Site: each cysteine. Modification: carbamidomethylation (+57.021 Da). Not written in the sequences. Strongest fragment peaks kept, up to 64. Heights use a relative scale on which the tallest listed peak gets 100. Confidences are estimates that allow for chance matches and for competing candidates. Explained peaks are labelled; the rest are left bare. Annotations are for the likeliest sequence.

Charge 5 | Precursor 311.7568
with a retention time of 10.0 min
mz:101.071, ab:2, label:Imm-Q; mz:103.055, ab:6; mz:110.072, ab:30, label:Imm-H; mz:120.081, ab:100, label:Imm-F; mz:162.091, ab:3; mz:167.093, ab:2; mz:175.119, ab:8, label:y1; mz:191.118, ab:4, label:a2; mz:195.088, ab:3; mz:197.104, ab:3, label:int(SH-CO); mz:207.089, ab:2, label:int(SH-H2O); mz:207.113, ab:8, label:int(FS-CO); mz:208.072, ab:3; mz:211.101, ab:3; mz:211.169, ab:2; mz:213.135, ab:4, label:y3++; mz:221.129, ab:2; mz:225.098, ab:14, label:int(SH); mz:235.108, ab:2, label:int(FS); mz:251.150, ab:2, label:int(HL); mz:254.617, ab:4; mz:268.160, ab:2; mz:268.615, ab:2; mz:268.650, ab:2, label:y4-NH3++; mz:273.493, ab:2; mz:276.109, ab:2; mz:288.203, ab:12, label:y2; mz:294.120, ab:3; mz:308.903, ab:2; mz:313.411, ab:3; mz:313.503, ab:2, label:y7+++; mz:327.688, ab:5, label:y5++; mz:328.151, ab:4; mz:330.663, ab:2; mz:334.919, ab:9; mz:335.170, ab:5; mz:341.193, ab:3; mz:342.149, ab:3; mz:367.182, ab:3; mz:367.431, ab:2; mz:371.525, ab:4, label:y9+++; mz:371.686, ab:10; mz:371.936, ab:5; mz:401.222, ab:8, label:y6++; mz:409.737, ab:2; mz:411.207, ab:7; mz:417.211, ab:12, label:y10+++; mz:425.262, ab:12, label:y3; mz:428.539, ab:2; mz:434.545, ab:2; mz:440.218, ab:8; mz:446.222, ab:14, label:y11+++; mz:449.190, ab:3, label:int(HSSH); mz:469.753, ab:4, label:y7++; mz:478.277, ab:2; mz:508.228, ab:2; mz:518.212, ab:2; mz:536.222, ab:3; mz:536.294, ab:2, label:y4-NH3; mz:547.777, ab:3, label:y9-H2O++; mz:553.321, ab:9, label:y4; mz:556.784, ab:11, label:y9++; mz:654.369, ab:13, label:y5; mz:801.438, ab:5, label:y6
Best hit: AFSHSSHFTQHLR
Confidence: 99%
Modifications: none | Formula: C69H99N23O19 | Calculated monoisotopic mass: 1553.7488 Da | Intensity explained: 72% | Protein: Zinc finger protein GLI4 (GLI4, P10075) | Location: 247-259 | Protein's organism: Homo sapiens

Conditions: The material is from Homo sapiens. The digest was prepared with trypsin. Method used for fragmentation: HCD.